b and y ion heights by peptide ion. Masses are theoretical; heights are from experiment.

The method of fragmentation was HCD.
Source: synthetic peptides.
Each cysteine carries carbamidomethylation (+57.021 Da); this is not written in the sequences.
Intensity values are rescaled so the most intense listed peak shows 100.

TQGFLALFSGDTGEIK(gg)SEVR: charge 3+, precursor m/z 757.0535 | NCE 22
175.119 3 y(1)+
202.119 3 y(3)++
230.114 48 b(2)+
274.187 5 y(2)+
287.135 7 b(3)+
366.704 1 y(5)++
403.230 1 y(3)+
423.246 2 y(6)++
434.203 10 b(4)+
490.262 8 y(4)+
516.278 2 y(8)++
547.287 8 b(5)+
566.801 5 y(9)++
618.325 7 b(6)+
624.315 1 y(10)++
652.826 7 y(11)++
696.342 15 y(12)++
731.409 7 b(7)+
732.400 10 y(5)+
769.876 28 y(13)++
826.418 25 y(14)++
845.484 4 y(6)+
861.936 38 y(15)++
878.477 4 b(8)+
890.449 2 b(16)++
918.479 36 y(16)++
965.509 1 b(9)+
992.013 11 y(17)++
1020.523 100 y(18)++
1031.548 4 y(8)+
1132.596 2 y(9)+
1137.557 1 b(11)+
1304.644 2 y(11)+
1391.676 3 y(12)+
1538.745 2 y(13)+

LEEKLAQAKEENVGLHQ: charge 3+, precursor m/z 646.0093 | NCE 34
147.076 82 y(1)+
243.134 70 b(2)+
284.135 100 y(2)+
372.177 13 b(3)+
397.219 9 y(3)+
454.241 38 y(4)+
500.271 10 b(4)+
553.309 21 y(5)+
562.788 8 y(10)++
613.356 17 b(5)+
635.338 6 b(11)++
662.336 21 y(12)++
667.352 16 y(6)+
684.393 9 b(6)+
718.878 17 y(13)++
770.404 15 b(14)++
782.926 9 y(14)++
796.395 19 y(7)+
812.451 9 b(7)+
847.447 10 y(15)++
883.488 10 b(8)+
925.437 27 y(8)+
1053.532 10 y(9)+
1124.569 11 y(10)+

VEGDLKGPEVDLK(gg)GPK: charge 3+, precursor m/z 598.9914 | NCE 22
229.118 24 b(2)+
301.187 3 y(3)+
435.756 1 y(7)++
463.235 1 b(9)++
512.769 1 b(10)++
543.325 2 y(4)+
570.283 2 b(11)++
577.314 2 y(10)++
641.362 2 y(11)++
656.409 2 y(5)+
697.904 8 y(12)++
747.894 2 b(13)++
755.417 3 y(13)++
771.436 5 y(6)+
783.928 100 y(14)++
848.449 35 y(15)++
870.504 1 y(7)+
925.463 2 b(9)+
1153.621 3 y(10)+

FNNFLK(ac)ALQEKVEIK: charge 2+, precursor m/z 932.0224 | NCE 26
147.113 24 y(1)+
260.197 45 y(2)+
262.119 21 b(2)+
376.162 21 b(3)+
389.239 17 y(3)+
488.308 12 y(4)+
523.230 19 b(4)+
636.314 16 b(5)+
744.445 41 y(12)++
801.467 51 y(13)++
986.588 47 y(8)+
1057.625 100 y(9)+
1227.731 98 y(10)+
1340.815 55 y(11)+
1474.805 15 b(12)+
1603.848 21 b(13)+

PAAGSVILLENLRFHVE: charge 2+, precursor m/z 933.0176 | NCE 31
148.060 4 y(1)+
169.097 44 b(2)+
240.134 47 b(3)+
247.129 4 y(2)+
297.156 55 b(4)+
384.188 84 y(3)+
483.256 73 b(6)+
531.256 18 y(4)+
596.340 72 b(7)+
667.893 6 b(13)++
687.357 27 y(5)+
709.424 33 b(8)+
741.427 9 y(12)++
800.441 12 y(6)+
809.957 64 b(15)++
813.454 6 y(14)++
822.508 13 b(9)+
848.973 19 y(15)++
859.491 38 b(16)++
884.491 10 y(16)++
914.484 39 y(7)+
951.551 8 b(10)+
1043.527 68 y(8)+
1065.594 3 b(11)+
1156.611 83 y(9)+
1178.678 4 b(12)+
1269.695 100 y(10)+
1334.779 11 b(13)+
1382.779 76 y(11)+
1481.848 28 y(12)+
1568.880 9 y(13)+
1625.901 7 y(14)+
1696.938 4 y(15)+

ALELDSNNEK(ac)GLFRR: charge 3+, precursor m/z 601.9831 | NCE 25
185.128 17 b(2)+
314.171 7 b(3)+
427.255 1 b(4)+
531.296 2 y(8)++
588.318 3 y(9)++
631.834 17 y(10)++
689.347 36 y(11)++
745.889 53 y(12)++
810.410 100 y(13)++
866.952 2 y(14)++

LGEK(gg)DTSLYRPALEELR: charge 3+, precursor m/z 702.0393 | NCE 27
171.113 11 b(2)+
175.119 8 y(1)+
288.203 22 y(2)+
300.155 7 b(3)+
414.235 3 y(7)++
492.285 7 y(8)++
542.293 12 b(4)+
573.817 10 y(9)++
630.359 11 y(10)++
639.328 44 b(10)++
657.320 11 b(5)+
673.875 18 y(11)++
723.373 3 b(12)++
724.399 59 y(12)++
758.368 4 b(6)+
781.912 100 y(13)++
827.462 19 y(7)+
844.436 4 b(14)++
845.400 4 b(7)+
902.981 59 y(14)++
908.957 11 b(15)++
958.484 6 b(8)+
967.503 23 y(15)++
996.013 59 y(16)++

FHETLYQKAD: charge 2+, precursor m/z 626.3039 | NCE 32
134.045 5 y(1)+
205.082 8 y(2)+
285.135 100 b(2)+
333.177 35 y(3)+
414.177 40 b(3)+
461.235 10 y(4)+
515.225 16 b(4)+
552.770 21 y(9)++
559.785 13 b(9)++
624.299 13 y(5)+
628.309 24 b(5)+
737.383 5 y(6)+
791.372 29 b(6)+
838.430 7 y(7)+
919.431 24 b(7)+
967.473 27 y(8)+

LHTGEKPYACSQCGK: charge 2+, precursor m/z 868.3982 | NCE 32
204.134 7 y(2)+
251.150 100 b(2)+
352.198 19 b(3)+
364.165 34 y(3)+
538.262 20 b(5)+
579.255 10 y(5)+
666.357 19 b(6)+
739.286 12 y(6)+
743.327 26 y(13)++
810.323 18 y(7)+
811.856 17 y(14)++
1070.439 69 y(9)+
1384.598 11 y(12)+
1485.646 31 y(13)+

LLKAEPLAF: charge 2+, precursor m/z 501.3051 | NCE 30
166.086 100 y(1)+
227.175 7 b(2)+
237.123 48 y(2)+
326.705 20 b(6)++
355.270 2 b(3)+
383.247 6 b(7)++
418.766 4 b(8)++
426.307 6 b(4)+
447.260 11 y(4)+
555.350 20 b(5)+
652.403 15 b(6)+
765.487 45 b(7)+
775.435 17 y(7)+
836.524 32 b(8)+
888.519 4 y(8)+

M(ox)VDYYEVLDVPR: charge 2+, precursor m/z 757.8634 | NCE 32
175.119 13 y(1)+
247.111 45 b(2)+
272.172 49 y(2)+
362.138 71 b(3)+
371.240 67 y(3)+
486.267 25 y(4)+
525.201 12 b(4)+
599.351 40 y(5)+
688.265 4 b(5)+
698.420 41 y(6)+
817.307 2 b(6)+
827.462 66 y(7)+
916.376 2 b(7)+
990.525 79 y(8)+
1153.589 62 y(9)+
1268.616 100 y(10)+
1367.684 8 y(11)+